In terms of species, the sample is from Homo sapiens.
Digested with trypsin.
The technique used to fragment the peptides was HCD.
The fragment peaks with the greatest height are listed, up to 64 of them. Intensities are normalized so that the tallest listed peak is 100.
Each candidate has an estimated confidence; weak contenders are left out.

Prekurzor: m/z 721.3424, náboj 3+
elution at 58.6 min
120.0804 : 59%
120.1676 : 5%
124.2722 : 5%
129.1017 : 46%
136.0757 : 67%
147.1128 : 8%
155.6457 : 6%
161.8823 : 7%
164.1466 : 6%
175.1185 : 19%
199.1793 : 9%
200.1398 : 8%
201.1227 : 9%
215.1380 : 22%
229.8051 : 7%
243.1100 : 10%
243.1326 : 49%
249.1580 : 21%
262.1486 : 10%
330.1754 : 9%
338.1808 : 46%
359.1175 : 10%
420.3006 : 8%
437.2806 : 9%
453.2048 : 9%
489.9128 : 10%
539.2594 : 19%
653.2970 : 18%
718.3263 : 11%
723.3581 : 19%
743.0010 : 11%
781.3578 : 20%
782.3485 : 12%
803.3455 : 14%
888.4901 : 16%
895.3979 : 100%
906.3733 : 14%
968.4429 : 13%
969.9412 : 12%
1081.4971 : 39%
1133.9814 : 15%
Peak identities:
y1 175.12
y2 262.15
y4 539.26
y5 653.30
y6 781.36
y7 895.40
y9 1081.50
b8 968.44
b7-H2O 803.35
a2 249.16
int(LS) 201.12
int(NQ) 243.11
int(NED) 359.12
Imm-F 120.08
Imm-Y 136.08
Top candidate: IYNEDVSFLSVNQNNYSR
Posterior probability: 90%
Modifications: none
Elemental formula: C94H140N26O33
Species: Homo sapiens
Observed mass: 2161.005 Da
Stretches of unproven order: I1-F8, S10-V11, N15-Y16